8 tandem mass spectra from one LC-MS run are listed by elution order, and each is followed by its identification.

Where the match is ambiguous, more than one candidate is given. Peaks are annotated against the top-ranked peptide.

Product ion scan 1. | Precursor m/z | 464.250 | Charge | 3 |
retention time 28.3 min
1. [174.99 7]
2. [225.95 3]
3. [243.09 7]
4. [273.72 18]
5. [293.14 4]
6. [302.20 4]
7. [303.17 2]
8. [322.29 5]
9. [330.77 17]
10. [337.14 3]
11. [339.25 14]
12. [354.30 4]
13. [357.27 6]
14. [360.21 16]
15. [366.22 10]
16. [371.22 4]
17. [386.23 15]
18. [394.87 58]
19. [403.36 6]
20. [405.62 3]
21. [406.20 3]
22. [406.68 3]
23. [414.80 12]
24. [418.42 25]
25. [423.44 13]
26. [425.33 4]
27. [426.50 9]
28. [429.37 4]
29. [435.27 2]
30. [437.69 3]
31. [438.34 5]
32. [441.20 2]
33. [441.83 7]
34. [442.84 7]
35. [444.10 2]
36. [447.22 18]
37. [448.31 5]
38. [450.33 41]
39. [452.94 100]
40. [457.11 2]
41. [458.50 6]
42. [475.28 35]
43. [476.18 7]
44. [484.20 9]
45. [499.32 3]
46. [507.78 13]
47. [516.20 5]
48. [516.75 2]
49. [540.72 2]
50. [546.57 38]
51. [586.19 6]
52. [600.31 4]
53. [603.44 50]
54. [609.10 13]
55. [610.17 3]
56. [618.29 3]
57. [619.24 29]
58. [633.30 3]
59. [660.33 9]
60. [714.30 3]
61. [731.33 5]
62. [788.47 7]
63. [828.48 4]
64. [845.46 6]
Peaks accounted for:
360.21: y(3)
475.28: y(4)
603.44: y(5)
302.20: y(5)^2+
731.33: y(6)
366.22: y(6)^2+
845.46: y(7)
423.44: y(7)^2+
418.42: b(1)
546.57: b(2)
273.72: b(2)^2+
660.33: b(3)
330.77: b(3)^2+
788.47: b(4)
394.87: b(4)^2+
609.10: b(8)^2+
476.18: y(4) isotope
Interpretation: (tmtpro)-LQNQQN(deam)GQR
Estimated probability: 99%
Alternatives: none found

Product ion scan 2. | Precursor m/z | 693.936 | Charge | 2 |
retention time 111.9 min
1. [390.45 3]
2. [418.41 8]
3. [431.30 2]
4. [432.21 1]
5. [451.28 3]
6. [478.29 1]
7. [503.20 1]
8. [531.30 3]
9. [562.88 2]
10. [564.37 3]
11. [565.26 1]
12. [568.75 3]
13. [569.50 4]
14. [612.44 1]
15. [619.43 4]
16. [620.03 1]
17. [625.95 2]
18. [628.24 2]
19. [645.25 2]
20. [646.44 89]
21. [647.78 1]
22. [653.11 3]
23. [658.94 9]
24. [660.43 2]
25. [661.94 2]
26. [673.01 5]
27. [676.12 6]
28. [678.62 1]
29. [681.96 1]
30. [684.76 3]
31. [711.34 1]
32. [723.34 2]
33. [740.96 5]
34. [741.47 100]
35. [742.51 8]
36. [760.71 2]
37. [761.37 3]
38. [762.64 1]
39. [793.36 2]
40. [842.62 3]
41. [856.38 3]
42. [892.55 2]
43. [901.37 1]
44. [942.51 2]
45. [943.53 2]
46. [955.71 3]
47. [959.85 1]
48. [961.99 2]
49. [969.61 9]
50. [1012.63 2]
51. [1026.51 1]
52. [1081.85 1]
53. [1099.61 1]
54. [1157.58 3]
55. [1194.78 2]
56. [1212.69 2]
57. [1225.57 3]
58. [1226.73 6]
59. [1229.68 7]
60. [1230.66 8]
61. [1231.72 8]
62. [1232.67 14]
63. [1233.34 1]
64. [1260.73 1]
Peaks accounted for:
741.47: y(7)
856.38: y(8)
969.61: y(9)
418.41: b(1)
531.30: b(2)
646.44: b(3)
842.62: b(5)
955.71: b(6)
1212.69: b(9)
390.45: a(1)
742.51: y(7) isotope
Interpretation: (tmtpro)-LLDPVLGSLR
Estimated probability: 99%
Alternatives: none found

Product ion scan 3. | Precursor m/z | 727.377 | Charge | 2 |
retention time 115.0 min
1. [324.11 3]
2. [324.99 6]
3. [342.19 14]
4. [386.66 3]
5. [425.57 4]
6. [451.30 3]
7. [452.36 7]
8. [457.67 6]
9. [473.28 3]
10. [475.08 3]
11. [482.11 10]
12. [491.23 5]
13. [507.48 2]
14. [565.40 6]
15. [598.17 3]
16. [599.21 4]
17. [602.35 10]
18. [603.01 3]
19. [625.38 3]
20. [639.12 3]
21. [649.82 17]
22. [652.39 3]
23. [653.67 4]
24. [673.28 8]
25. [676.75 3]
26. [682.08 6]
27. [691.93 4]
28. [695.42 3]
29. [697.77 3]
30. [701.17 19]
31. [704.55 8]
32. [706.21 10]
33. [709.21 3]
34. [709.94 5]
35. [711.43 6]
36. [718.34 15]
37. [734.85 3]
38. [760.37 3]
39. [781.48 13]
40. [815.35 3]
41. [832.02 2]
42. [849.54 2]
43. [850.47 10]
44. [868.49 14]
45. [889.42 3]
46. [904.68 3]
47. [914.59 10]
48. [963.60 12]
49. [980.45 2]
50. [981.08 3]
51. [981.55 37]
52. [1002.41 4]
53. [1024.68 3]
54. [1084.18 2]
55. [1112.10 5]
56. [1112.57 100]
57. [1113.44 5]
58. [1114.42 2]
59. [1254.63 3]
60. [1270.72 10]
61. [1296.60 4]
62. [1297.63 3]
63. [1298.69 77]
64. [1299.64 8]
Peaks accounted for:
342.19: y(2)
473.28: y(3)
673.28: y(5)
889.42: y(7)
1002.41: y(8)
452.36: b(1)
565.40: b(2)
652.39: b(3)
781.48: b(4)
868.49: b(5)
981.55: b(6)
1112.57: b(7)
1298.69: b(8)
324.11: y(2)-18
850.47: b(5)-18
963.60: b(6)-18
1270.72: a(8)
718.34: parent-18^2+
1113.44: b(7) isotope
1299.64: b(8) isotope
Interpretation: (tmtpro)-FLSESLMWH
Estimated probability: 99%
Alternatives: none found

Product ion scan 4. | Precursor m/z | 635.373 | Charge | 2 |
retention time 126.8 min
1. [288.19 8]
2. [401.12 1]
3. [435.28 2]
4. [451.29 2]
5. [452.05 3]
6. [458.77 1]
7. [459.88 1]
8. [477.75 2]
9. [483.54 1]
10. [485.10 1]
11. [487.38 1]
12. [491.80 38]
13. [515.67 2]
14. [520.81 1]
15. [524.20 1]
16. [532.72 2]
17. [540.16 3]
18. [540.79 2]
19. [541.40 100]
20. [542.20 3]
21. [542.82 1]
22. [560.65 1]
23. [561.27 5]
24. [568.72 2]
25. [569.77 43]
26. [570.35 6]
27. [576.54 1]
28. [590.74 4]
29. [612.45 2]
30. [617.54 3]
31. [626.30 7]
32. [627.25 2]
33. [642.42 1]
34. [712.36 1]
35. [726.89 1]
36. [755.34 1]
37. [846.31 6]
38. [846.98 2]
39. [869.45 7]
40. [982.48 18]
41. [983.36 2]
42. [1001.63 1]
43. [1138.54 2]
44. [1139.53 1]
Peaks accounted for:
288.19: y(3)
869.45: b(5)
982.48: b(6)
451.29: a(2)
626.30: parent-18^2+
983.36: b(6) isotope
Interpretation: (tmtpro)-SSYLNIVGL
Estimated probability: 90%
Alternatives: none found

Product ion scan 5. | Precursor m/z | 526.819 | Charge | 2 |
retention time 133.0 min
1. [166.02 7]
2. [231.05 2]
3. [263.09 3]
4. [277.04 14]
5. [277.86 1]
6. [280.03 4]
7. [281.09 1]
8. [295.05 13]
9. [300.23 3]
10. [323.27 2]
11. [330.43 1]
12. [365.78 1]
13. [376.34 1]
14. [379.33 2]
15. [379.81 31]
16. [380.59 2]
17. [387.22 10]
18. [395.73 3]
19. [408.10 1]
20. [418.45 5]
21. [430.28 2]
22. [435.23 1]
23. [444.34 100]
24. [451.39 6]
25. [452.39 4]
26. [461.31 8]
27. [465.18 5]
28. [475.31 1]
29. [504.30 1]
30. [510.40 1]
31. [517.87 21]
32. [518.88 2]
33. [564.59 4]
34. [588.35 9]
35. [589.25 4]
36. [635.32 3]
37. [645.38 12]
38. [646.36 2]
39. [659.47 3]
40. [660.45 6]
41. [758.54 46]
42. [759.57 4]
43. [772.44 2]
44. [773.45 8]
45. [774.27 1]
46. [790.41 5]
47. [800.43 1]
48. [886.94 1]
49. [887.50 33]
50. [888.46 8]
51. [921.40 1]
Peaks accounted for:
166.02: y(1)
295.05: y(2)
465.18: y(4)
635.32: y(6)
418.45: b(1)
588.35: b(3)
645.38: b(4)
758.54: b(5)
887.50: b(6)
277.04: y(2)-18
517.87: parent-18^2+
589.25: b(3) isotope
646.36: b(4) isotope
759.57: b(5) isotope
888.46: b(6) isotope
Interpretation: (tmtpro)-LGLGLEF
Estimated probability: 99%
Alternatives: none found

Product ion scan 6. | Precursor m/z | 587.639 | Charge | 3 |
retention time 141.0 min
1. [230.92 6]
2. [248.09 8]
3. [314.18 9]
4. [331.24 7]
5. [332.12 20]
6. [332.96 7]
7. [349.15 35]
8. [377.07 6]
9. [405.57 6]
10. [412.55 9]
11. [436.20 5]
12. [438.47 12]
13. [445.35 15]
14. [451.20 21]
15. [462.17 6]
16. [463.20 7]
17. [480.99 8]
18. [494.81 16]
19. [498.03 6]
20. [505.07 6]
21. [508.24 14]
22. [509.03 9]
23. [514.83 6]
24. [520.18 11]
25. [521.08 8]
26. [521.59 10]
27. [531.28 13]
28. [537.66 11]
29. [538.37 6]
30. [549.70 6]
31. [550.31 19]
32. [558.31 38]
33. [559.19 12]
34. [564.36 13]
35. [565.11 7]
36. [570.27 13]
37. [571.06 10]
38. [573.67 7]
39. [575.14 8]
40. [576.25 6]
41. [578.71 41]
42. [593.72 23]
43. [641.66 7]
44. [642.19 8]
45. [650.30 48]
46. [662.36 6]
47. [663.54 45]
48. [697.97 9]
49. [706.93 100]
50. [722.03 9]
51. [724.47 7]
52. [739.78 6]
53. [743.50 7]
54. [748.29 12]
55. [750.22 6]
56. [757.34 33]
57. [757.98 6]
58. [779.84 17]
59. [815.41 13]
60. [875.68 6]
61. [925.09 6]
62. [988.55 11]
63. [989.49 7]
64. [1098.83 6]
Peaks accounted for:
248.09: y(2)
349.15: y(3)
462.17: y(4)
575.14: y(5)
550.31: b(3)
663.54: b(4)
463.20: b(6)^2+
520.18: b(7)^2+
593.72: b(8)^2+
650.30: b(9)^2+
706.93: b(10)^2+
757.34: b(11)^2+
331.24: y(3)-18
558.31: y(5)-17
697.97: b(10)-18^2+
332.12: y(3)-17 or b(4)^2+
559.19: y(5)-17 isotope
Interpretation: (tmtpro)-SGTIFDNFLITND
Estimated probability: 99%
Alternatives: none found

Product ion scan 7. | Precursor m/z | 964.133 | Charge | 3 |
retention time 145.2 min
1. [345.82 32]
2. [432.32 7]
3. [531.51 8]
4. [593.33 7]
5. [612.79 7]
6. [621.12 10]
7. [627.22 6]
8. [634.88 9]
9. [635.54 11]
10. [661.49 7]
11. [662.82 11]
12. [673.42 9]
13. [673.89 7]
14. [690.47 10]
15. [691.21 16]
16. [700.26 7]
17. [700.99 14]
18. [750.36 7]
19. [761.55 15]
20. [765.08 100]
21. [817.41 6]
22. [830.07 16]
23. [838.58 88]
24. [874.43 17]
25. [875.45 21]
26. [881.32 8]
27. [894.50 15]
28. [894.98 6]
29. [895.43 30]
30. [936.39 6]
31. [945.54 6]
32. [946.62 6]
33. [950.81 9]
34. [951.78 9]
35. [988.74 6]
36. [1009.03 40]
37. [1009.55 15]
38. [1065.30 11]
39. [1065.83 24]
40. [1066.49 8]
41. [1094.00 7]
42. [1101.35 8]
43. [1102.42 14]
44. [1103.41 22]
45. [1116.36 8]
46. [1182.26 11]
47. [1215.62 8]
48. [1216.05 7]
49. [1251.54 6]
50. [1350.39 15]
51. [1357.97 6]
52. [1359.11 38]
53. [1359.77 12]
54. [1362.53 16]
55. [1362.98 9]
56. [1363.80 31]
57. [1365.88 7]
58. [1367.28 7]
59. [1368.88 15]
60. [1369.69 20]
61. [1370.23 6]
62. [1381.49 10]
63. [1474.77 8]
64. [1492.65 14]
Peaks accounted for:
761.55: y(6)
874.43: y(7)
1102.42: y(9)
1215.62: y(10)
1362.53: y(11)
690.47: b(3)
345.82: b(3)^2+
634.88: b(8)^2+
700.26: b(9)^2+
765.08: b(10)^2+
838.58: b(11)^2+
894.98: b(12)^2+
1009.03: b(14)^2+
1065.83: b(15)^2+
1359.11: b(20)^2+
1251.54: b(8)-17
1381.49: b(9)-18
Interpretation: (tmtpro)-NRN(deam)GDENYMEFLEVLTEQLDR
Estimated probability: 85%
Alternatives: (tmtpro)-N(deam)RNGDENYMEFLEVLTEQLDR (confidence 10%)
The fragments leave the site open.

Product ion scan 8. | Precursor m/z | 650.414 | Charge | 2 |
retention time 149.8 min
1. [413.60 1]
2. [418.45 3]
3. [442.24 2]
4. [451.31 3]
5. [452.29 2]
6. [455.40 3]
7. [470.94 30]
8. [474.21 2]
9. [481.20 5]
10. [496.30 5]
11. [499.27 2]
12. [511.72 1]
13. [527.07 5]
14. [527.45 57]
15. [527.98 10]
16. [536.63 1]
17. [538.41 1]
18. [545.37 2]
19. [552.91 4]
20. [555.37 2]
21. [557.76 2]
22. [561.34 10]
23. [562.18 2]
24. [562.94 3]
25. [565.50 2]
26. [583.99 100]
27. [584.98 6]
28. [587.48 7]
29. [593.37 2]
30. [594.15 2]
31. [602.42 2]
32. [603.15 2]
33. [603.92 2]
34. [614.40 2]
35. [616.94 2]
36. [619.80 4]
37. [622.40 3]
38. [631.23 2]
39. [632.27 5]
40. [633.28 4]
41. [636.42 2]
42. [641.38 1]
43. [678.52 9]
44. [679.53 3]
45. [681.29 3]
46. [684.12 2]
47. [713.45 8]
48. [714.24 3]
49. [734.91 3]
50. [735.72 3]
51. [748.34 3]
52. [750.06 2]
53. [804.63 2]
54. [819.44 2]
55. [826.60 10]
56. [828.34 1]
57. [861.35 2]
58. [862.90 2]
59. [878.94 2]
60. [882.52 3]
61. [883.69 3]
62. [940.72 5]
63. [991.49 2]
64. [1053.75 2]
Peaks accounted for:
474.21: y(5)
587.48: y(6)
882.52: y(9)
418.45: b(1)
614.40: b(3)
713.45: b(4)
826.60: b(5)
940.72: b(7)
Interpretation: (tmtpro)-LPVVIGGLLD
Estimated probability: 90%
Alternatives: none found

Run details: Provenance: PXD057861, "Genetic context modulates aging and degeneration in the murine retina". Sampled organism(s): Mus musculus. Proteomics part of a multi-omics study of retinal aging across nine genetically diverse mouse strains (C57BL/6J, 129S1/SvImJ, NZO/HlLtJ, WSB/EiJ, CAST/EiJ, PWK/PhJ, NOD/ShiLtJ, A/J, BALB/cJ) at 4, 12 and 18+ months in both sexes. Retinal samples were randomized into TMTpro 16-plex multiplexes with a pooled carrier channel, so each run mixes strains and ages. Experimental condition: material: retina; mixed conditions: nine mouse strains at 4, 12 and 18 months, both sexes, plus pooled carrier channel. Enzyme used for proteolysis: trypsin. Spectra from Orbitrap Eclipse, fragmentation method CID. Fragment tolerance: 0.5 m/z.